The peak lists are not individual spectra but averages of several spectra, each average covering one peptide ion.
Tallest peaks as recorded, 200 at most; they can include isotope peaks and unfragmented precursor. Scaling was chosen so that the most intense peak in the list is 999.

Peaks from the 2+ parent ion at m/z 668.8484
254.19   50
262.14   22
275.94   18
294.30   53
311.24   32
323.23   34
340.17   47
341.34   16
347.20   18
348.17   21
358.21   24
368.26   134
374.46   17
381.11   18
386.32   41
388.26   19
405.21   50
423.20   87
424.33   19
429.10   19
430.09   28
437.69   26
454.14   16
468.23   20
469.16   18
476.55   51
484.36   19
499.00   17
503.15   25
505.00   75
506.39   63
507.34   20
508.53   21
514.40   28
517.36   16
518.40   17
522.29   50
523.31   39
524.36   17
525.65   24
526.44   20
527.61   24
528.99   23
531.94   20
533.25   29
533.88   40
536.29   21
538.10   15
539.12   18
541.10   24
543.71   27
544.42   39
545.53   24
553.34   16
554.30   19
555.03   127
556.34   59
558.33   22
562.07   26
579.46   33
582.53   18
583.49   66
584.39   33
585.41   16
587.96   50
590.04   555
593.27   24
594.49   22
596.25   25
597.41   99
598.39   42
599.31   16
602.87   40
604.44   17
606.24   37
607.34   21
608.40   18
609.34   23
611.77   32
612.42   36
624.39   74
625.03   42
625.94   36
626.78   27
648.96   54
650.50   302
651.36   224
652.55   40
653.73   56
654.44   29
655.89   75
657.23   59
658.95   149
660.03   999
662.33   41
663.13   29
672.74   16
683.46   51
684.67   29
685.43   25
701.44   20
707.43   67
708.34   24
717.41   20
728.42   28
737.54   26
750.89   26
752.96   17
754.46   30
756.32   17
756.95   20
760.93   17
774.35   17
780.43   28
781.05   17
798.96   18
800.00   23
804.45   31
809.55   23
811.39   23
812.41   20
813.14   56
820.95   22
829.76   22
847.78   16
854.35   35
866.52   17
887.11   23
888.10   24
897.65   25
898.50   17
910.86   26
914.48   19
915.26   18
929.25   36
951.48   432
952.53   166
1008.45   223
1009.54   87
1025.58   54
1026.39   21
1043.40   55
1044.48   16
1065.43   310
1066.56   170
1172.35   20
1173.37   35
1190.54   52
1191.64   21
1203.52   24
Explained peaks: 423.20 y3+, 522.29 y4+, 707.43 y6+, 854.35 y7+, 951.48 y8+, 1008.45 y9+, 1065.43 y10+, 590.04 y11++, 701.44 b8+, 1043.40 b11+, 1190.54 b12+, 405.21 y3-H2O+, 254.19 b3-H2O+, 311.24 b4-H2O+, 368.26 b5-H2O+, 1025.58 b11-H2O+, 358.21 a5+, 660.03 prec-H2O++, 424.33 y3+ 13C, 708.34 y6+ 13C, 952.53 y8+ 13C, 1009.54 y9+ 13C, 1044.48 b11+ 13C, 1066.56 y10+ 13C, 1191.64 b12+ 13C
Proposed sequence: GTIGGPFANVEFK
Confidence in the match: 0.99
Mods: none
Chemical formula: C62H93N15O18
Calculated mass: 1335.6823 Da
Matched intensity: 46%

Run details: Sample: Plasmodium falciparum. Fragmentation mode: CID. Low-resolution MS/MS; allow 0.5 m/z on fragment masses.